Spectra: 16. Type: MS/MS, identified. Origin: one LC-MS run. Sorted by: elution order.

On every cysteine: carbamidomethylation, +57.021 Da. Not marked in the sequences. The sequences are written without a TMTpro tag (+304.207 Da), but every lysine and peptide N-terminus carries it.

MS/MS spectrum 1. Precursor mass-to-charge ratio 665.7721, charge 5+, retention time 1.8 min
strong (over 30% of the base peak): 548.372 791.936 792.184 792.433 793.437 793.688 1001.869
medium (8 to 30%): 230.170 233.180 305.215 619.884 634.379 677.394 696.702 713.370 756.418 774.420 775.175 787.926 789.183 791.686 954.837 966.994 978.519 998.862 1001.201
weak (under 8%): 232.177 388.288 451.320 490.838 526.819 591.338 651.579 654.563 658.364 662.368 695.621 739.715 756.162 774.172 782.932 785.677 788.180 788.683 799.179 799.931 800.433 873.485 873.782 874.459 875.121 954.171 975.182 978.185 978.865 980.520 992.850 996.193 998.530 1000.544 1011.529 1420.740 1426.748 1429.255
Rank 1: GEKEEENKDDEEKPK
Confidence: very likely, 90%
Molecular formula: C113[13C]35H243N25[15N]10O48
Residues whose order the peaks leave open: G1-E4, E6-N7, K8-D9
Fragment ions:
451.320 → y1 +K
548.372 → y2 +P
490.838 → y3^2+ +K
619.884 → y5^2+ +EE
677.394 → y6^2+ +D
634.379 → y8^3+ +KD
526.819 → b4^2+
591.338 → b5^2+ +E
1429.255 → b14-NH3^2+
662.368 → precursor-NH3^5+
305.215 → tag ion

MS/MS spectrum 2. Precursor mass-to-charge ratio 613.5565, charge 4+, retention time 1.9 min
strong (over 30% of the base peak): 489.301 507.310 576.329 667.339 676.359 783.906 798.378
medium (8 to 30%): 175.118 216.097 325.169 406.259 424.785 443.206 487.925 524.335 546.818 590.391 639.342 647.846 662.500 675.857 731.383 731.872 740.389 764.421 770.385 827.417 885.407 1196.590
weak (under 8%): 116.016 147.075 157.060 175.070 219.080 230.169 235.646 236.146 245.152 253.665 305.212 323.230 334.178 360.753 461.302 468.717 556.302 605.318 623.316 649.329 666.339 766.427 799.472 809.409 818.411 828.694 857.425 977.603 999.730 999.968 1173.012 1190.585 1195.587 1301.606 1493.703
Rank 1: TTCMSSQGSDDEQIKR
Confidence: near certain, 99%
Molecular formula: C86[13C]14H169N25[15N]4O37S2
Residues whose order the peaks leave open: S9-D10, I14-K15
Fragment ions:
175.118 → y1 +R
360.753 → y3^2+ +IK
424.785 → y4^2+ +Q
977.603 → y5 +E
489.301 → y5^2+
546.818 → y6^2+ +D
647.846 → y8^2+ +SD
676.359 → y9^2+ +G
740.389 → y10^2+ +Q
783.906 → y11^2+ +S
827.417 → y12^2+ +S
406.259 → b1 +T
507.310 → b2 +T
667.339 → b3 +C
798.378 → b4 +M
885.407 → b5 +S
590.391 → y2-NH3
731.383 → y10-H2O^2+
731.872 → y10-NH3^2+
818.411 → y12-H2O^2+
649.329 → b3-H2O
639.342 → a3
770.385 → a4
147.075 → int SS-CO
157.060 → int SS-H2O
175.070 → int SS
216.097 → int SQ
219.080 → int MS
305.212 → tag ion

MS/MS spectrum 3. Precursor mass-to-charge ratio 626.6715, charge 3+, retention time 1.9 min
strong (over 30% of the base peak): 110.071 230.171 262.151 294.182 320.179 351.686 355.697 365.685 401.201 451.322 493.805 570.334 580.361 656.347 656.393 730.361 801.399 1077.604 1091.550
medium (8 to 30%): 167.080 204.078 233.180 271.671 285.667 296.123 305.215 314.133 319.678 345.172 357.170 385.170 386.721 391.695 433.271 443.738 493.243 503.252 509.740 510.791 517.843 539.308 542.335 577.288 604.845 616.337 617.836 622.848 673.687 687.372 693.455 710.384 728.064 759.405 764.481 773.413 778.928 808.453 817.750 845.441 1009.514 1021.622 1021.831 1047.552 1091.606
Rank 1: AGHCAPSEAIEK
Confidence: near certain, 99%
Molecular formula: C68[13C]14H134N18[15N]4O25S
Residues whose order the peaks leave open: A1-G2, P6-S7
Fragment ions:
451.322 → y1 +K
580.361 → y2 +E
693.455 → y3 +I
764.481 → y4 +A
1077.604 → y7 +PSE
539.308 → y7^2+
433.271 → b2 +AG
570.334 → b3 +H
285.667 → b3^2+
730.361 → b4 +C
365.685 → b4^2+
801.399 → b5 +A
401.201 → b5^2+
493.243 → b7^2+ +PS
542.335 → a3
296.123 → int PSE-H2O
314.133 → int PSE
385.170 → int APSE
110.071 → H immonium
305.215 → tag ion

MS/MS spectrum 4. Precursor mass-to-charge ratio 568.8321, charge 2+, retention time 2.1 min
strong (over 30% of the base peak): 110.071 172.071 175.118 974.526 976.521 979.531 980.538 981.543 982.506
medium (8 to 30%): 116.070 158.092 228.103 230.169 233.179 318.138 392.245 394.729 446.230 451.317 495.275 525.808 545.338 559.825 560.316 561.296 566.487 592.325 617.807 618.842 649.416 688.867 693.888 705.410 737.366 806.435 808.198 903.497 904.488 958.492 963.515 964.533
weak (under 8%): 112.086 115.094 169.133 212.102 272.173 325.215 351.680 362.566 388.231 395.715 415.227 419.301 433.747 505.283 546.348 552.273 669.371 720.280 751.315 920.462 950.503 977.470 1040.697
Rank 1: SAEITGVR
Confidence: very likely, 90%
Molecular formula: C42[13C]7H86N12[15N]2O16
Residues whose order the peaks leave open: A2-E3, T5-V7
Fragment ions:
175.118 → y1 +R
545.338 → y5
392.245 → b1 +S
592.325 → b3 +AE
705.410 → b4 +I
158.092 → y1-NH3
415.227 → y4-NH3
559.825 → precursor-H2O^2+
560.316 → precursor-NH3^2+
112.086 → R-NH3 immonium

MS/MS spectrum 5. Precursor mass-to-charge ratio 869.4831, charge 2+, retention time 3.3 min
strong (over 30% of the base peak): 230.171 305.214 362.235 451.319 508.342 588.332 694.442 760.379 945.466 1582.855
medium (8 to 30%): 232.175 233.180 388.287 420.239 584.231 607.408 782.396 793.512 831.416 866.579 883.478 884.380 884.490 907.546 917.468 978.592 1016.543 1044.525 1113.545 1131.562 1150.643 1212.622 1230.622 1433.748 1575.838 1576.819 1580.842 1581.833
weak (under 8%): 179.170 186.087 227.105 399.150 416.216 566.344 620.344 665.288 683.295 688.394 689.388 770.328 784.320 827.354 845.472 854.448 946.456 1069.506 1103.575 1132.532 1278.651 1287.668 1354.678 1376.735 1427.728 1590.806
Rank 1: GPEGDANVSVGK
Confidence: near certain, 99%
Molecular formula: C62[13C]14H126N16[15N]4O25
Residues whose order the peaks leave open: P2-E3, G4-D5
Fragment ions:
451.319 → y1 +K
508.342 → y2 +G
607.408 → y3 +V
694.442 → y4 +S
793.512 → y5 +V
907.546 → y6 +N
978.592 → y7 +A
1150.643 → y9 +GD
1376.735 → y11 +PE
362.235 → b1 +G
588.332 → b3 +PE
760.379 → b5 +GD
831.416 → b6 +A
945.466 → b7 +N
1044.525 → b8 +V
1131.562 → b9 +S
1230.622 → b10 +V
1287.668 → b11 +G
1113.545 → b9-H2O
1212.622 → b10-H2O
917.468 → a7
186.087 → int AN
399.150 → int PEGD
584.231 → int PEGDAN
305.214 → tag ion

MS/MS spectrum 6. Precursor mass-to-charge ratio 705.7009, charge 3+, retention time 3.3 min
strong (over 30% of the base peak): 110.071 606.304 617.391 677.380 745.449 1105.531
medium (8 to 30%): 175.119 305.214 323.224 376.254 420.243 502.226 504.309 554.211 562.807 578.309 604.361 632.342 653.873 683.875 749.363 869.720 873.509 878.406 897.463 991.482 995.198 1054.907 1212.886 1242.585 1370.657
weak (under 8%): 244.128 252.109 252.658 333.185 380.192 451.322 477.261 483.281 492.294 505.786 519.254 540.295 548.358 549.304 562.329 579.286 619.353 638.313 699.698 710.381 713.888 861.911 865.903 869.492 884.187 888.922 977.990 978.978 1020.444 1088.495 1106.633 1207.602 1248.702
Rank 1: AQLQQHNLEMVGEGTR
Confidence: near certain, 99%
Molecular formula: C82[13C]7H148N26[15N]2O29S
Residues whose order the peaks leave open: M10-V11, G12-E13, G14-T15
Fragment ions:
175.119 → y1 +R
333.185 → y3 +GT
519.254 → y5 +GE
749.363 → y7 +MV
878.406 → y8 +E
991.482 → y9 +L
1105.531 → y10 +N
1242.585 → y11 +H
1370.657 → y12 +Q
376.254 → b1 +A
504.309 → b2 +Q
617.391 → b3 +L
745.449 → b4 +Q
873.509 → b5 +Q
505.786 → b6^2+ +H
562.807 → b7^2+ +N
619.353 → b8^2+ +L
683.875 → b9^2+ +E
502.226 → y5-NH3
1088.495 → y10-NH3
861.911 → y15-NH3^2+
699.698 → precursor-H2O^3+
252.109 → int HN
110.071 → H immonium
305.214 → tag ion

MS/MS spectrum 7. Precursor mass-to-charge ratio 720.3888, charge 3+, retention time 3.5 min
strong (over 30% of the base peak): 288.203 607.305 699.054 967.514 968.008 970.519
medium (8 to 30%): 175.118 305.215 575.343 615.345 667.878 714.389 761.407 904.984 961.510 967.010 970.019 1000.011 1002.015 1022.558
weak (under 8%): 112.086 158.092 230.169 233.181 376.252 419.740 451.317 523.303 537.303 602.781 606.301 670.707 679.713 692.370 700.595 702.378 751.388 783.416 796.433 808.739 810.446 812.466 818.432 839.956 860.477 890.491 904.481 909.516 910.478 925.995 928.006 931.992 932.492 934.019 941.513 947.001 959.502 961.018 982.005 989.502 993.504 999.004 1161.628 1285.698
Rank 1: AQAGEGVRPSPM(ox)QLELR
Confidence: near certain, 99%
Molecular formula: C85[13C]7H156N26[15N]2O29S
Residues whose order the peaks leave open: Q2-A3, G4-E5, V7-R8, S10-M12, Q13-E15
Fragment ions:
175.118 → y1 +R
288.203 → y2 +L
989.502 → y8
376.252 → b1 +A
575.343 → b3 +QA
761.407 → b5 +GE
818.432 → b6 +G
537.303 → b8^2+ +VR
751.388 → b12^2+
158.092 → y1-NH3
1022.558 → y9-CH4SO
615.345 → b4-NH3
699.054 → precursor-CH4SO^3+
714.389 → precursor-H2O^3+
112.086 → R-NH3 immonium
305.215 → tag ion

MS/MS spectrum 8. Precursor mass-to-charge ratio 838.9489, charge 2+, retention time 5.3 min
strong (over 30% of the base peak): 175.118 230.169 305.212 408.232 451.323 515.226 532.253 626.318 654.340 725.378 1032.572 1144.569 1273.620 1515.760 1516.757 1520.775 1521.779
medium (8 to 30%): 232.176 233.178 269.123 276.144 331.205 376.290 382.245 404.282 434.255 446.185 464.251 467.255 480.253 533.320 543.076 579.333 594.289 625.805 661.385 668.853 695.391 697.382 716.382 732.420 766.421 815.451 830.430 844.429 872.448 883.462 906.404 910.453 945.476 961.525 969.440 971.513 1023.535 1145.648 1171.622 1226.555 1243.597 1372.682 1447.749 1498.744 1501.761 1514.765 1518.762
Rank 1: VEQATQAIPMER
Confidence: near certain, 99%
Molecular formula: C65[13C]7H122N18[15N]2O23S
Residues whose order the peaks leave open: P9-E11
Fragment ions:
175.118 → y1 +R
532.253 → y4 +PME
716.382 → y6 +AI
844.429 → y7 +Q
945.476 → y8 +T
1144.569 → y10 +QA
1273.620 → y11 +E
404.282 → b1 +V
533.320 → b2 +E
661.385 → b3 +Q
732.420 → b4 +A
961.525 → b6 +TQ
1032.572 → b7 +A
1145.648 → b8 +I
515.226 → y4-NH3
815.451 → b5-H2O
376.290 → a1
830.430 → precursor-NH3^2+
305.212 → tag ion

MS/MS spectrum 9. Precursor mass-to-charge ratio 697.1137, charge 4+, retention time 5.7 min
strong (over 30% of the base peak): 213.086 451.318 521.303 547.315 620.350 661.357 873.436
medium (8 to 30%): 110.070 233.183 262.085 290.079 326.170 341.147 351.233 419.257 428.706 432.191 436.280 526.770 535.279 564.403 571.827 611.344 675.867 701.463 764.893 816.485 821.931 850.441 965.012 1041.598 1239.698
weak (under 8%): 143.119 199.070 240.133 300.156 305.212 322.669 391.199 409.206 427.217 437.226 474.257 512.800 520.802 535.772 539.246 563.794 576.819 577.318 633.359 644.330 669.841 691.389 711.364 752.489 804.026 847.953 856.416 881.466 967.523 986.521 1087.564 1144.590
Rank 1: NQNPDLTGLCEPTPQDHIK
Confidence: near certain, 99%
Molecular formula: C107[13C]14H195N29[15N]4O39S
Residues whose order the peaks leave open: P4-D5, C10-E11, P14-Q15
Fragment ions:
451.318 → y1 +K
564.403 → y2 +I
701.463 → y3 +H
351.233 → y3^2+
816.485 → y4 +D
1041.598 → y6 +PQ
521.303 → y6^2+
571.827 → y7^2+ +T
1239.698 → y8 +P
620.350 → y8^2+
764.893 → y10^2+ +CE
419.257 → b1 +N
547.315 → b2 +Q
661.357 → b3 +N
873.436 → b5 +PD
986.521 → b6 +L
1087.564 → b7 +T
1144.590 → b8 +G
611.344 → y8-H2O^2+
675.867 → y9-H2O^2+
644.330 → b3-NH3
856.416 → b5-NH3
633.359 → a3
213.086 → int PD
262.085 → int CE-CO
290.079 → int CE
326.170 → int PDL
341.147 → int PQD
427.217 → int PDLT
432.191 → int TGLC
539.246 → int PTPQD
110.070 → H immonium
305.212 → tag ion

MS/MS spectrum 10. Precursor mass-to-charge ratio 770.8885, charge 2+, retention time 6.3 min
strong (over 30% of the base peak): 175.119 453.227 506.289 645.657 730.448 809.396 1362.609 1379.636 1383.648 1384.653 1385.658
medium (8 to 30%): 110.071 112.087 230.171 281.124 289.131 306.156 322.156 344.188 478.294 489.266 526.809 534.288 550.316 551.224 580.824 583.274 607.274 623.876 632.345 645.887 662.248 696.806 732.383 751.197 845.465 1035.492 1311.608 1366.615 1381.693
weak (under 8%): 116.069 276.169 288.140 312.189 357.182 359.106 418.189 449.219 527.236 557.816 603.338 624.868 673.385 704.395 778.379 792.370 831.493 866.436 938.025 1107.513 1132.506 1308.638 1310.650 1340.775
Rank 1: SNPEIQDFMR
Confidence: near certain, 99%
Molecular formula: C60[13C]7H106N16[15N]2O21S
Residues whose order the peaks leave open: S1-N2, Q6-D7
Fragment ions:
175.119 → y1 +R
306.156 → y2 +M
453.227 → y3 +F
809.396 → y6 +IQD
1035.492 → y8 +PE
506.289 → b2 +SN
603.338 → b3 +P
732.383 → b4 +E
845.465 → b5 +I
289.131 → y2-NH3
551.224 → y4-NH3
792.370 → y6-NH3
1132.506 → y9-NH3
489.266 → b2-NH3
478.294 → a2
583.274 → int PEIQD
112.087 → R-NH3 immonium

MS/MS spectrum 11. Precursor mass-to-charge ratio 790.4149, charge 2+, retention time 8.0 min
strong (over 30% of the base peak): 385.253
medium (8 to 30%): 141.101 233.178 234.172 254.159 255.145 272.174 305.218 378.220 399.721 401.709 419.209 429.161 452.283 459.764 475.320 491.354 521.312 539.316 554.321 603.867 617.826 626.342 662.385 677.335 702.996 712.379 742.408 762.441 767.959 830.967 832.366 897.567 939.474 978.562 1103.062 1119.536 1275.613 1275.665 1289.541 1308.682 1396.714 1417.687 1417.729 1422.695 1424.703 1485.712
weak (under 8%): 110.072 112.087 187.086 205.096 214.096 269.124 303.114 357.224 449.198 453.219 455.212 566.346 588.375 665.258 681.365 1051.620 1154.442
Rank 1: FSSPDEIDLPR
Confidence: near certain, 99%
Molecular formula: C64[13C]7H111N15[15N]2O23
Residues whose order the peaks leave open: P4-D5, E6-D8, P10-R11
Fragment ions:
272.174 → y2 +PR
385.253 → y3 +L
742.408 → y6 +EID
452.283 → b1 +F
539.316 → b2 +S
626.342 → b3 +S
1308.682 → b9
254.159 → y2-H2O
255.145 → y2-NH3
521.312 → b2-H2O
429.161 → int SPDE
455.212 → int PDEI
112.087 → R-NH3 immonium

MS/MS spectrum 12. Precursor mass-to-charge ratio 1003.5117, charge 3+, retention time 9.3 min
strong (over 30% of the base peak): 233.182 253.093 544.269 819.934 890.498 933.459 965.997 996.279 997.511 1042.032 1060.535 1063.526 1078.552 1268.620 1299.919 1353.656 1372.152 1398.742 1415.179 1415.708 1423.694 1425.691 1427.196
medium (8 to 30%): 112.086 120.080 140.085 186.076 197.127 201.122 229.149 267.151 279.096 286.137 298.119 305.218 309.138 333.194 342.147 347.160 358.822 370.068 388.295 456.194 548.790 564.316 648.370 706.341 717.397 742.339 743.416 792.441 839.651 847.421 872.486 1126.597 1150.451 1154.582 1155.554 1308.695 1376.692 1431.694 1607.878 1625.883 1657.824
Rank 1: QMAYENLNDKDQELGEYLAR
Confidence: very likely, 90%
Molecular formula: C118[13C]14H208N30[15N]4O43S
Residues whose order the peaks leave open: Q1-M2, A3-L7, K10-D11, Q12-R20
Fragment ions:
1078.552 → y9
1625.883 → y11 +KD
564.316 → b2 +QM
1154.582 → b7
1268.620 → b8 +N
965.997 → b11^2+ +DKD
933.459 → y8-NH3
1060.535 → y9-H2O
1607.878 → y11-H2O
997.511 → precursor-H2O^3+
112.086 → R-NH3 immonium

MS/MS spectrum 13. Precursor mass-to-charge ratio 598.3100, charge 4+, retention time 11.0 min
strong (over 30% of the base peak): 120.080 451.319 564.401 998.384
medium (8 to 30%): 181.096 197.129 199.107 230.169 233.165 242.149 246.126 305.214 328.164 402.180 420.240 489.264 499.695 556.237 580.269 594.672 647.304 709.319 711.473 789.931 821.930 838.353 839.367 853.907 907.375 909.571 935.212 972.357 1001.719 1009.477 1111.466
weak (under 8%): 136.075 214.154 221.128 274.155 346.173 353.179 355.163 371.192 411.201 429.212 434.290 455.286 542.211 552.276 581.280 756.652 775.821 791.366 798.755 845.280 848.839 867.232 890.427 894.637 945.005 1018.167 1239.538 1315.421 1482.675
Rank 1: DCEECIQLEPTFIK
Confidence: near certain, 99%
Molecular formula: C92[13C]14H170N20[15N]4O33S2
Residues whose order the peaks leave open: L8-E9, P10-T11
Fragment ions:
451.319 → y1 +K
564.401 → y2 +I
711.473 → y3 +F
909.571 → y5 +PT
455.286 → y5^2+
420.240 → b1 +D
580.269 → b2 +C
709.319 → b3 +E
838.353 → b4 +E
998.384 → b5 +C
1111.466 → b6 +I
1239.538 → b7 +Q
434.290 → y1-NH3
552.276 → a2
181.096 → int PT-H2O
199.107 → int PT
214.154 → int IQ-CO
242.149 → int IQ
328.164 → int PTF-H2O
346.173 → int PTF
353.179 → int QLE-H2O
371.192 → int QLE
402.180 → int CIQ
120.080 → F immonium
305.214 → tag ion

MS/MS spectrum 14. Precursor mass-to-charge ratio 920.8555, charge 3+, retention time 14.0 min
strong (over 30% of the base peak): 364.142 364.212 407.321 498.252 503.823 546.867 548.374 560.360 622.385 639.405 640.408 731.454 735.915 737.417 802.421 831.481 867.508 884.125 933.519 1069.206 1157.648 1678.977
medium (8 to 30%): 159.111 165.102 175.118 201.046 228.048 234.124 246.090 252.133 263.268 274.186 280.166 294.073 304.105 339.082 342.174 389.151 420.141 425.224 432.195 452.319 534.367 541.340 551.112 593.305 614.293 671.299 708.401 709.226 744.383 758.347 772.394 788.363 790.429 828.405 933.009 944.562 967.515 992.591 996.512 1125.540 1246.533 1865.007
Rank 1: VHVPVLGLVQNMSVFQCPK
Confidence: very likely, 90%
Molecular formula: C113[13C]14H208N28[15N]4O31S2
Residues whose order the peaks leave open: V1-H2, P4-G7, V9-S13, V14-Q16, P18-K19
Fragment ions:
548.374 → y2 +PK
708.401 → y3 +C
541.340 → b2 +VH
640.408 → b3 +V
503.823 → b7^2+
560.360 → b8^2+ +L
1678.977 → b13
831.481 → b13-NH3^2+
342.174 → int VQN

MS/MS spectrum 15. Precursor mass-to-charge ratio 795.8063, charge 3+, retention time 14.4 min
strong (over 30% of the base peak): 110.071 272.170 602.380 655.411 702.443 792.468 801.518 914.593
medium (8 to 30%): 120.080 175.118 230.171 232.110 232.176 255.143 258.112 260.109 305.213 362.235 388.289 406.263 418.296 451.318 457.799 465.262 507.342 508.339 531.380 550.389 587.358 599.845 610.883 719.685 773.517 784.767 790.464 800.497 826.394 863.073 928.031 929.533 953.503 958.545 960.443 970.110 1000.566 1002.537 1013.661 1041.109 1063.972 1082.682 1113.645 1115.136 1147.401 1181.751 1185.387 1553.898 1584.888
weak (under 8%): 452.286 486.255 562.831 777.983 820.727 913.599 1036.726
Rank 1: LLGNVLVCVLAHHFGK
Confidence: near certain, 99%
Molecular formula: C98[13C]14H183N25[15N]4O25S
Residues whose order the peaks leave open: G3-N4, C8-V9
Fragment ions:
451.318 → y1 +K
508.339 → y2 +G
655.411 → y3 +F
792.468 → y4 +H
929.533 → y5 +H
465.262 → y5^2+
1000.566 → y6 +A
1113.645 → y7 +L
1584.888 → y11
928.031 → y14^2+ +GNV
418.296 → b1 +L
531.380 → b2 +L
702.443 → b4 +GN
801.518 → b5 +V
914.593 → b6 +L
1013.661 → b7 +V
773.517 → a5
110.071 → H immonium
120.080 → F immonium
305.213 → tag ion

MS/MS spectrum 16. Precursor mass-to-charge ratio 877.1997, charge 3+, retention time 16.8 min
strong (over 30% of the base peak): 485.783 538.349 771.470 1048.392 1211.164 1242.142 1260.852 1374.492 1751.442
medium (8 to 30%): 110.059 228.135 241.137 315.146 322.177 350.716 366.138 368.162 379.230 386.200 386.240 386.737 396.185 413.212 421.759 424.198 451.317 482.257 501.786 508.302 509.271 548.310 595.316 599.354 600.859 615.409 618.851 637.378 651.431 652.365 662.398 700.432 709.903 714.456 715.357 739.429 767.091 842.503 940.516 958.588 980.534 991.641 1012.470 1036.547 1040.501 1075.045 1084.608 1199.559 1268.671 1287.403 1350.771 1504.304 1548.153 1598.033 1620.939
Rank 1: GPQLAAQNLGISLANLLLSK
Confidence: very likely, 90%
Molecular formula: C106[13C]14H207N27[15N]4O33
Residues whose order the peaks leave open: G1-L4, Q7-N8, L9-A14, N15-L17
Fragment ions:
451.317 → y1 +K
538.349 → y2 +S
651.431 → y3 +L
991.641 → y6 +NLL
700.432 → b4
771.470 → b5 +A
842.503 → b6 +A
1084.608 → b8 +QN
1350.771 → b11-NH3
1620.939 → b14-H2O

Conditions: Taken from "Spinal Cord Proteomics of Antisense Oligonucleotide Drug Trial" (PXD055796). Biological source: Homo sapiens. Conditions of this sample: run type: fraction series; material: spinal cord tissue; extract: high-pH reversed-phase peptide fraction; fraction: 62. Protease for the digest: trypsin. Instrument: Orbitrap Astral (fragmentation by HCD).